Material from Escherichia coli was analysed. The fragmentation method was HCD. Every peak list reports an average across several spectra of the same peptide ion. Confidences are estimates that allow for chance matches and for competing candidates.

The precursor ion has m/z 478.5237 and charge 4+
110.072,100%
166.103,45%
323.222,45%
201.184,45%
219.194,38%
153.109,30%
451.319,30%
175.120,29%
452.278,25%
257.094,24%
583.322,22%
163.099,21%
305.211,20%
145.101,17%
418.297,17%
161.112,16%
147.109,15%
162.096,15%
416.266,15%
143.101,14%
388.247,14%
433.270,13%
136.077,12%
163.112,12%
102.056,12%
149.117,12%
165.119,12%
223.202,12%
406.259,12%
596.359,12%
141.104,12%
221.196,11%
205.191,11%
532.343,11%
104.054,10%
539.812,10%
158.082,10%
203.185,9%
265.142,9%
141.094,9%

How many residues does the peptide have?
A total of 11 residues.

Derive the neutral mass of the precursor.
1910.066 Da, which is the difference m/z − 1.00728 multiplied by 4.

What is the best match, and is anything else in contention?
(itraq8)-FMHLDK(itraq8)DGAIR
Confidence in the match: 0.99

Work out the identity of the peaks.
104.054 = imm(M), 110.072 = imm(H), 175.120 = y1, 305.211 = whole tag, 416.266 = y4, 452.278 = b1, 539.812 = y7++, 583.322 = b2, 596.359 = y8++